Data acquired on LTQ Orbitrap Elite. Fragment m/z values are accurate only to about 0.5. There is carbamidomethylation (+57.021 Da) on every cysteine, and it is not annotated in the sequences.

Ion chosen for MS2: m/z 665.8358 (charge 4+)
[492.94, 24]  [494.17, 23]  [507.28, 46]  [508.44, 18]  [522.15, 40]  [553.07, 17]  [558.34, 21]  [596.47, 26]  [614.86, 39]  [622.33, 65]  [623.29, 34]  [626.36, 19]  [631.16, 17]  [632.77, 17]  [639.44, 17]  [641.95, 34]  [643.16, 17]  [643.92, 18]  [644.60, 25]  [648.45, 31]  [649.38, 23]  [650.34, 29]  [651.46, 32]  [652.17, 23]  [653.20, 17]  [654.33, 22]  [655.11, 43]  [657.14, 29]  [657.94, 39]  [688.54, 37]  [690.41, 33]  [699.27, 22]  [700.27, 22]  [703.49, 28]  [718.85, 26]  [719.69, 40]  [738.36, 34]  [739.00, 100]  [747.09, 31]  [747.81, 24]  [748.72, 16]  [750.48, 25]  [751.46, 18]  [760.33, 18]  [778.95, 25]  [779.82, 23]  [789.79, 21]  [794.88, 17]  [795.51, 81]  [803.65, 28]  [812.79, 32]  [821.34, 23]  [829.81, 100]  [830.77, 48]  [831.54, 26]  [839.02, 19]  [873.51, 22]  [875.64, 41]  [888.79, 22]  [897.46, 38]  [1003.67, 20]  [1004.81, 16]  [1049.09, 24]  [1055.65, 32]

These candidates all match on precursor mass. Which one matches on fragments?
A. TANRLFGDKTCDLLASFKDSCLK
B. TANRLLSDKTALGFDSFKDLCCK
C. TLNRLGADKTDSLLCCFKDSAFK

A fits best.

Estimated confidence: confident
Explained peaks:
| m/z | ion |
|---|---|
| 507.28 | y4 |
| 622.33 | y5 |
| 750.48 | y6 |
| 897.46 | y7 |
| 1055.65 | y9 |
| 778.95 | y13^2 |
| 703.49 | b6 |
| 553.07 | b10^2 |
| 690.41 | b12^2 |
| 747.09 | b13^2 |
| 803.65 | b14^2 |
| 839.02 | b15^2 or b22^3 |
| 508.44 | y4 13C |
| 623.29 | y5 13C |